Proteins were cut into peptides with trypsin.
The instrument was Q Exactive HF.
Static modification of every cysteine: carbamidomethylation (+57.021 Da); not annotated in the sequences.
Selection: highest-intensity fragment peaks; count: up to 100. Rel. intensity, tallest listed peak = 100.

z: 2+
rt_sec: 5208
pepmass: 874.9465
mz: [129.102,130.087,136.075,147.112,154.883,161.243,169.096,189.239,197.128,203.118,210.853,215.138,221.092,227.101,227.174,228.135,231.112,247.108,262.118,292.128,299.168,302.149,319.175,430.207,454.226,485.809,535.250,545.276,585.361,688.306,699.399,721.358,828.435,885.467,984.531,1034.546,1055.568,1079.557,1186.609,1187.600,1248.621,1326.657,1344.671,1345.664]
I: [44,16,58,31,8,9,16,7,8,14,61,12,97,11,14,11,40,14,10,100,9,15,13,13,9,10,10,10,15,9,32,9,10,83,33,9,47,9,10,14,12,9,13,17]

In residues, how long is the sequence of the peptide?
The peptide has 18 residues.

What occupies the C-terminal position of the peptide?
Lysine, K.

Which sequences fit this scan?
YGALGTMAVGEGGPELVK
Confidence: firm, 99%
Could also be: none close

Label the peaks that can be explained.
mz,ion
147.112,y(1)
585.361,y(5)
699.399,y(7)
828.435,y(8)
885.467,y(9)
984.531,y(10)
1055.568,y(11)
1186.609,y(12)
1344.671,y(14)
221.092,b(2)
292.128,b(3)
129.102,y(1)-H2O
130.087,y(1)-NH3
1326.657,y(14)-H2O
545.276,b(6)-H2O
227.101,internal PE
228.135,internal AVG
299.168,internal GALG
302.149,internal MAV
136.075,Imm-Y
1187.600,y(12) 13C
1345.664,y(14) 13C

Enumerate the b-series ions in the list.
b2 and b3.